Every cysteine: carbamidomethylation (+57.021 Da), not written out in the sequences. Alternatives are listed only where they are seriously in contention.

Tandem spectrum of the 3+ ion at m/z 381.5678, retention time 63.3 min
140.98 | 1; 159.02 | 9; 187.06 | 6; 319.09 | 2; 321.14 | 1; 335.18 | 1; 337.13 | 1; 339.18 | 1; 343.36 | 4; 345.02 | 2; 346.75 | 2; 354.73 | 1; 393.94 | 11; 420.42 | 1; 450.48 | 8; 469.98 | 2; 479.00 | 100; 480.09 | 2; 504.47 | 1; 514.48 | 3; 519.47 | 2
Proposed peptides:
1. DAGLTGRKIIV | 99%
Modified residues: none; Elemental formula: C50H91N15O15; Theoretical neutral mass: 1141.6819 Da; Precursor mass error: -0.3 ppm; Share of listed intensity explained: 84%; Bond coverage: 4 of 10; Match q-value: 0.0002; Protein: S-adenosylmethionine synthase (sam1, O60198); Organism: Schizosaccharomyces pombe; Measured neutral mass: 1141.682 Da
Fragment annotation: a_2 at 159.02 | b_2 at 187.06 | y_7^2+ at 393.94 | y_8^2+ at 450.48 | y_9^2+ at 479.00 | y_10^2+ at 514.48

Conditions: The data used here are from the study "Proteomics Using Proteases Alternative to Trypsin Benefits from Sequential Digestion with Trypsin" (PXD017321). This one is from Schizosaccharomyces pombe OY26. Experimental condition: strain: oy26; material: whole cell lysate; extract: in-gel digest with AspN. The protease used was Asp-N. Instrument: LTQ Orbitrap Elite (fragmentation by CID). Low-resolution MS/MS; allow 0.5 m/z on fragment masses.